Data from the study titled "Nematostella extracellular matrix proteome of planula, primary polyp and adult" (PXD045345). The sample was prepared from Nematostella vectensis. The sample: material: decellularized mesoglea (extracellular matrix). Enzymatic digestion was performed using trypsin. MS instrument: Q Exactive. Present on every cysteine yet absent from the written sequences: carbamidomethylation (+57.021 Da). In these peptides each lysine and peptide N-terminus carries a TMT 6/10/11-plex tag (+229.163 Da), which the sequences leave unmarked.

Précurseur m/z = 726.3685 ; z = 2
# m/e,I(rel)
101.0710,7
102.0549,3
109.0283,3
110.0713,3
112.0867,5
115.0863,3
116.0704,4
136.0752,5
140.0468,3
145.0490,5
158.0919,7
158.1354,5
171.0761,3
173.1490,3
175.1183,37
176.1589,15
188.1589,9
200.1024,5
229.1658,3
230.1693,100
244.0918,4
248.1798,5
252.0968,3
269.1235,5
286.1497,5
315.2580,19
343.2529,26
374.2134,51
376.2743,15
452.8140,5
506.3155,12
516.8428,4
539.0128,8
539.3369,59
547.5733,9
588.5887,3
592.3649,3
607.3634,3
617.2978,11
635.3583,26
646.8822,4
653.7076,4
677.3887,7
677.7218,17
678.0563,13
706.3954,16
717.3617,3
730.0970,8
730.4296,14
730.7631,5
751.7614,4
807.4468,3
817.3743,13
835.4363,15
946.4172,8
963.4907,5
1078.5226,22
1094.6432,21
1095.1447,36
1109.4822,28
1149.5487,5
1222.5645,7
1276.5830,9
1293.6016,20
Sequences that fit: {"IYEAEQDAQR": "99%"}
Mods: only the fixed ones | Explained intensity: 56%
Ion assignments:
y1 175.1183
y3 374.2134
y5 617.2978
y7 817.3743
y8 946.4172
y9 1109.4822
b1 343.2529
b2 506.3155
b3 635.3583
b4 706.3954
b5 835.4363
b6 963.4907
b7 1078.5226
b8 1149.5487
y1-NH3 158.0919
y2-NH3 286.1497
a1 315.2580
a3 607.3634
a5 807.4468
precursor-H2O(2+) 717.3617
internal AQ 200.1024
internal QD 244.0918
imm Q 101.0710
imm E 102.0549
imm R-NH3 112.0867
imm Y 136.0752
intact tag 230.1693